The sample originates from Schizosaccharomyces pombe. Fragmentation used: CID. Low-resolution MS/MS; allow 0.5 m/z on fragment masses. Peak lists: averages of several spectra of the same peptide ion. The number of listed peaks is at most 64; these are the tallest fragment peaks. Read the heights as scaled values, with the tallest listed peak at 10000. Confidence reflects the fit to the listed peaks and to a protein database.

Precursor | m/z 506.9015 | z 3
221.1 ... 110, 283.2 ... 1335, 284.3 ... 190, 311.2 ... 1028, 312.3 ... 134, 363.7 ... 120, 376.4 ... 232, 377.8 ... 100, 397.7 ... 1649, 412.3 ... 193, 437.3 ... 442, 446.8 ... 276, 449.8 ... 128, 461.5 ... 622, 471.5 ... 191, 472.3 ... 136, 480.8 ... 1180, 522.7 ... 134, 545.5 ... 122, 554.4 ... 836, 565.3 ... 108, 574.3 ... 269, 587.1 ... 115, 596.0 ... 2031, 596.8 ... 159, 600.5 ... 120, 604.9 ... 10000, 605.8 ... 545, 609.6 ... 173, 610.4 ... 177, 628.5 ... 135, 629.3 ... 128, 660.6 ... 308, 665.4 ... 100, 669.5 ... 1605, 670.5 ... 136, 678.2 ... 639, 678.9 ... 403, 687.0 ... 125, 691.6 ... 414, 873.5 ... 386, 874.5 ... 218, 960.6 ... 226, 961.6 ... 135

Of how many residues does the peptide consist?
Number of residues: 12.

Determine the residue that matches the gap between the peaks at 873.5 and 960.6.
Gap of 87.1 observed, consistent with residue mass 87.0 for serine (S).

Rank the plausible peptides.
YFTFSPFEHTDK (0.99)

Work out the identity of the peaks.
  604.9 y10++
  596.0 y10-H2O++
  397.7 y10-H2O+++
  669.5 y11-H2O++
  283.2 a2
  480.8 y8++
  311.2 b2
  554.4 y9++
  873.5 y7
  960.6 y8
  874.5 y7 iso1
  961.6 y8 iso1

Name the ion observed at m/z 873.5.
The ion observed at m/z 873.5 is y7. It represents the last 7 residues (PFEHTDK), charge 1+.

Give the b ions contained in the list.
b2.

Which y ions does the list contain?
y7, y8, y9 and y10.

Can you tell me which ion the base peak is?
m/z 604.9: y10++, the last 10 residues (TFSPFEHTDK), charge 2+.